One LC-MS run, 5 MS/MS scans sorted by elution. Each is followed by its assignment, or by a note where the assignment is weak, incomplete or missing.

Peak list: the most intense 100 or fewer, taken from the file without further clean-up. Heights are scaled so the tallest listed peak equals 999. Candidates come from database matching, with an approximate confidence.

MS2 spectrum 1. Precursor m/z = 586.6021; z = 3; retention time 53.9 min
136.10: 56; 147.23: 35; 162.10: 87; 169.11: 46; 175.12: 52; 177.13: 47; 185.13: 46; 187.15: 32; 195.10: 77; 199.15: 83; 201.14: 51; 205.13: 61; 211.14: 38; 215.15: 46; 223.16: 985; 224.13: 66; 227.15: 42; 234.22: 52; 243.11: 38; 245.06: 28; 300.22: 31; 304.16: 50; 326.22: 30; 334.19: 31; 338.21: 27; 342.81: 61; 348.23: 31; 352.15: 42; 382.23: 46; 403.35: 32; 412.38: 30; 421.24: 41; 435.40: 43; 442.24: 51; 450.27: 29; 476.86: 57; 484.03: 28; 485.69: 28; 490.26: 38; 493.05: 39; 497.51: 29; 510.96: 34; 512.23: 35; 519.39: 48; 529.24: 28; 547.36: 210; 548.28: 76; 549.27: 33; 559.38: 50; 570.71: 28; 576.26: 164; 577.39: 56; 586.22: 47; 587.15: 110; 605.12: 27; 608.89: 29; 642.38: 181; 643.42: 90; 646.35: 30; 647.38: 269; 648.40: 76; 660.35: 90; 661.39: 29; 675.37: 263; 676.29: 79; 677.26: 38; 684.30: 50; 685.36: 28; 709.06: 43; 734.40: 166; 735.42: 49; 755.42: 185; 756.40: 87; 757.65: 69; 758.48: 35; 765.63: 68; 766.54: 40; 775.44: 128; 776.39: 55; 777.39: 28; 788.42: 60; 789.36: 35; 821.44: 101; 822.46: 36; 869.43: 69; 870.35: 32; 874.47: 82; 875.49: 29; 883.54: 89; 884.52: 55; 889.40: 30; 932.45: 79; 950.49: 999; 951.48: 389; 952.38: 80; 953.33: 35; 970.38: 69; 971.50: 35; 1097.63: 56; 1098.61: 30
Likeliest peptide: [Acetyl]-FNAHGDANTIVC[Nethylmaleimide]NSK
Assignment confidence: 85%
Molecular formula: C74H112N22O26S
Observed mass: 1756.784 Da
Annotated peaks: y1 147.23, a1 162.10, y2 234.22, b2 304.16, y3 348.23, b4 512.23, y4 576.26, y4 isotope 577.39, y5 675.37, y5 isotope 676.29, b6 684.30, b6 isotope 685.36, b7 755.42, b7 isotope 756.40, y6 788.42, y6 isotope 789.36, b8 869.43, b8 isotope 870.35, y7 889.40, b9 970.38, b9 isotope 971.50

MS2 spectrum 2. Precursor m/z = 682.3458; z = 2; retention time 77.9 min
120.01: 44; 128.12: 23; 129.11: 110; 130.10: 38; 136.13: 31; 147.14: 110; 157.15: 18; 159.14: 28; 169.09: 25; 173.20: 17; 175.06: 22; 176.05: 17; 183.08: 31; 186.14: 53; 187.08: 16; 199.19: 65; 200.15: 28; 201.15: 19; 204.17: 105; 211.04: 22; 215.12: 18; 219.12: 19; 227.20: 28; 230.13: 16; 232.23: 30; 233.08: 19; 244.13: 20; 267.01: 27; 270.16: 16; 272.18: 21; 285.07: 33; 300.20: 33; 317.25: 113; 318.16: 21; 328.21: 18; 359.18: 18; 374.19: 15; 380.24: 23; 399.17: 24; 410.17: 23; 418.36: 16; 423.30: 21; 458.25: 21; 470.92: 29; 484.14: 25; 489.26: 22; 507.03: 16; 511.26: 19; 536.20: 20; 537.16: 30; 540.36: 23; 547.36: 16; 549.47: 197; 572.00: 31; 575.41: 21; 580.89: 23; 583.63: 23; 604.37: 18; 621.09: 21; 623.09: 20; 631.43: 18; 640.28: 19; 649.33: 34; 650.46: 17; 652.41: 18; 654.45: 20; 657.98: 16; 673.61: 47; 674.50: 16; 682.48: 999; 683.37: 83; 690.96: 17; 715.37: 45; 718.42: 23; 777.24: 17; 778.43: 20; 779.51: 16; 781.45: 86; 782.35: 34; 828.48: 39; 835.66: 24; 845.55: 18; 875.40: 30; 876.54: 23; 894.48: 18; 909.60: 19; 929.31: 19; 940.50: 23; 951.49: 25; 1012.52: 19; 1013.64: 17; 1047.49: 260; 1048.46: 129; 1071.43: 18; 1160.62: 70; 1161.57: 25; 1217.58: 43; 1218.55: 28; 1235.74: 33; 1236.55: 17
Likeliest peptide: EDLRLPEGDLGK with a sodium ion in place of a proton (+21.982 Da); the site is not settled
Assignment confidence: 90%
Observed mass: 1362.677 Da
Annotated peaks: y1-H2O 129.11, y1 147.14, y2-H2O 186.14, y2 204.17, b2 267.01, y3-NH3 300.20, y3 317.25, b3 380.24, y5 489.26, b4 536.20, y10++ 549.47, b10++ 580.89, b5-H2O 631.43, b5 649.33, b5 isotope 650.46, precursor-H2O++ 673.61, y7 715.37, a6 718.42, y8 828.48, b7 875.40, b9 1047.49, b9 isotope 1048.46, b10 1160.62, b10 isotope 1161.57, b11 1217.58, b11 isotope 1218.55

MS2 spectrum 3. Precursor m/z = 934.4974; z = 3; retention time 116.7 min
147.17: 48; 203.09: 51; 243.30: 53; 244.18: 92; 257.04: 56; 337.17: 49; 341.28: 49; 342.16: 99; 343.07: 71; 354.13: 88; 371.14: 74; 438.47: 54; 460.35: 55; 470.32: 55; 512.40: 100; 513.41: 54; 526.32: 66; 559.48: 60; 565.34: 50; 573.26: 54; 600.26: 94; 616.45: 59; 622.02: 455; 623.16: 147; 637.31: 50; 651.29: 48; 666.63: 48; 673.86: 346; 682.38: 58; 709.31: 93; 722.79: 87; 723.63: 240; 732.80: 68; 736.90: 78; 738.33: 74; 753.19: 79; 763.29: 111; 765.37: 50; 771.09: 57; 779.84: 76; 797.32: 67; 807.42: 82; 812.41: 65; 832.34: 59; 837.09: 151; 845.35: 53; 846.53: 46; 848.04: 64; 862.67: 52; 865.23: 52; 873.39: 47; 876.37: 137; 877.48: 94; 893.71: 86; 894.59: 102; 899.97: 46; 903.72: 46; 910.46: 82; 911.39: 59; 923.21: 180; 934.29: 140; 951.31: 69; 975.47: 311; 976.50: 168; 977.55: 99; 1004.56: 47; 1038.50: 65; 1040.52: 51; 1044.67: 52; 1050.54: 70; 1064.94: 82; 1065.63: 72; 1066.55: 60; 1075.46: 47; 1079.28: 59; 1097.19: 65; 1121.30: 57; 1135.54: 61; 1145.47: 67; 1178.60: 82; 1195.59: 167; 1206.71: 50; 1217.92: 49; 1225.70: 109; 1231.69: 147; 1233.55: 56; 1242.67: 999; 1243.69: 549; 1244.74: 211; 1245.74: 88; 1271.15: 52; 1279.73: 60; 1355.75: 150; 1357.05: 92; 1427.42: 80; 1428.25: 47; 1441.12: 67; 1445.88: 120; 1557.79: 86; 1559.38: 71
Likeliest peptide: KDQVEYLVQQNVIPPFC[Nethylmaleimide]NLLSVK picked at isotope +2
Assignment confidence: 95%
Molecular formula: C128H203N31O37S
Observed mass: 2800.470 Da (M+2 peak)
Annotated peaks: y1 147.17, b2 244.18, y6++ 337.17, b3-H2O 354.13, y5 559.48, y9++ 573.26, b5 600.26, b10++ 616.45, y10++ 622.02, b12++ 722.79, b6 763.29, b7 or b15++ 876.37, b8 975.47, b8 isotope 976.50, b10 1231.69, y10 1242.67, y10 isotope 1243.69, y11 1355.75, b13 1557.79

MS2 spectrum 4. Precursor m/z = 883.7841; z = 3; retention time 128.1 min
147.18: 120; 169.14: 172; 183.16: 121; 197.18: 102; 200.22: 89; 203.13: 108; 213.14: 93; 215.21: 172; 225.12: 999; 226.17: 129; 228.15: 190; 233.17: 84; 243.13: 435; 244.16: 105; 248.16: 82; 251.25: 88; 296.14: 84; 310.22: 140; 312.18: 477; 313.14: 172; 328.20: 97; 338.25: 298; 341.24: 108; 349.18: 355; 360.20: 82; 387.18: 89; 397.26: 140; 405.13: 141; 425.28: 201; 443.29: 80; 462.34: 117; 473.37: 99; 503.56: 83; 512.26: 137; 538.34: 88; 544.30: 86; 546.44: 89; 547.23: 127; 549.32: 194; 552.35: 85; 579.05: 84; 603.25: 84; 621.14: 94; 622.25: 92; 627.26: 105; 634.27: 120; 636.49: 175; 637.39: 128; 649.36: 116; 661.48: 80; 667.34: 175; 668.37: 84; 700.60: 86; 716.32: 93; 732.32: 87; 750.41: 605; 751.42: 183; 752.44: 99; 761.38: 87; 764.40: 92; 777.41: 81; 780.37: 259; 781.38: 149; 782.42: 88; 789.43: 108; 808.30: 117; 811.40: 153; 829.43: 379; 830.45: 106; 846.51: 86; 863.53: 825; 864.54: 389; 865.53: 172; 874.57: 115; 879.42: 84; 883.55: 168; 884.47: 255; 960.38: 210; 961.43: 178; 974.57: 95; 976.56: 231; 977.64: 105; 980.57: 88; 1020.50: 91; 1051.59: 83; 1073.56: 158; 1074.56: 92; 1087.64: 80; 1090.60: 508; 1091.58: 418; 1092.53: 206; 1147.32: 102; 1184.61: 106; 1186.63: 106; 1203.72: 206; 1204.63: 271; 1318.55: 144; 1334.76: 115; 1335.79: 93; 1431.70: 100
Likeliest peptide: [Acetyl]-ISIPVDISDSDMMLNIINSSITTK
Assignment confidence: 85%
Molecular formula: C113H193N27O41S2
Observed mass: 2648.330 Da
Annotated peaks: y1 147.18, b2-H2O 225.12, b2 243.13, y2 248.16, a3 328.20, y3 349.18, y4 462.34, y5 549.32, b5 552.35, y6 636.49, b6-H2O or b12-H2O++ 649.36, b6 667.34, b6 isotope 668.37, y7 750.41, y7 isotope 751.42, b7 or b14++ 780.37, y8 863.53, y8 isotope 864.54, y9 976.56, y9 isotope 977.64, y10-NH3 1073.56, y10-NH3 isotope 1074.56, y10 1090.60, y10 isotope 1091.58, b11 1184.61, y11-NH3 1186.63, y11 1203.72, y12 1334.76, y12 isotope 1335.79

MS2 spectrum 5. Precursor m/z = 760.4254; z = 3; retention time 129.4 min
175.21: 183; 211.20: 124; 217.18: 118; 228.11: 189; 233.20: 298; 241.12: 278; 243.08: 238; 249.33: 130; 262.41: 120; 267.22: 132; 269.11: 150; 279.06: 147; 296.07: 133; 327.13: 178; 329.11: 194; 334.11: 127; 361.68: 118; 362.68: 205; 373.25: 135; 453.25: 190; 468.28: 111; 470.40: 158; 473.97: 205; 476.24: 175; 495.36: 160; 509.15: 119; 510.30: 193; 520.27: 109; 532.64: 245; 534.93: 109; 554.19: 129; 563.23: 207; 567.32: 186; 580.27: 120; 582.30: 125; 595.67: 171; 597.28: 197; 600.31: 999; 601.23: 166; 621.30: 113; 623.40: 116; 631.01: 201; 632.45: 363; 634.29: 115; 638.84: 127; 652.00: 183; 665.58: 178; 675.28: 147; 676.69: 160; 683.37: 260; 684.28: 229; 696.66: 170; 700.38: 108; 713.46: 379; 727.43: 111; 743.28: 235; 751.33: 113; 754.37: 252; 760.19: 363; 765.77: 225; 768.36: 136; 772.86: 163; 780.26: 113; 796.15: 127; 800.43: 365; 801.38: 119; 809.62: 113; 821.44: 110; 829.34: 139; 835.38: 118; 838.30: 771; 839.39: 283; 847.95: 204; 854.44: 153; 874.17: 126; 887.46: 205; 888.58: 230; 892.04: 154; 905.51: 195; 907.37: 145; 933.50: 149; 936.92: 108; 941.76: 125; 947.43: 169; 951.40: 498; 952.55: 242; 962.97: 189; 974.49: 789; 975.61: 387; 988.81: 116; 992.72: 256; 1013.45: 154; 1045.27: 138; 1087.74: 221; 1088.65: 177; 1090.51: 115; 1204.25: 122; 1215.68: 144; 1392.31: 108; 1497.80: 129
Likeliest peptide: [Acetyl]-LLGPSAAADILQLSSSLPLQSR
Assignment confidence: 55%
Observed mass: 2278.254 Da
Annotated peaks: y1 175.21, a2 241.12, b2 269.11, b5 510.30, b6-H2O 563.23, y5-H2O 582.30, y5 600.31, y5 isotope 601.23, b7-H2O 634.29, y6 713.46, y7 800.43, y7 isotope 801.38, b9 838.30, b9 isotope 839.39, y8 887.46, b10-H2O 933.50, b10 951.40, b10 isotope 952.55, y9 974.49, y9 isotope 975.61, y10 1087.74, y10 isotope 1088.65, y11 1215.68

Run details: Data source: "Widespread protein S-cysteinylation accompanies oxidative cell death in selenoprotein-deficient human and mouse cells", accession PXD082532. Species listed for the study: Homo sapiens and Mus musculus. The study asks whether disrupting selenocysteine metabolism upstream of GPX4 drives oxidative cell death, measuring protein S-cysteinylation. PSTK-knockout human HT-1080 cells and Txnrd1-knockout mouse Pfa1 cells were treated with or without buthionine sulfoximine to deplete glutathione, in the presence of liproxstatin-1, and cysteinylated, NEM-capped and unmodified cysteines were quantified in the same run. Sample details: extract: in-gel tryptic digest. The sample was digested using trypsin. Spectra were recorded on Orbitrap Fusion Lumos using HCD fragmentation. Expect fragment mass errors of up to 0.5 m/z.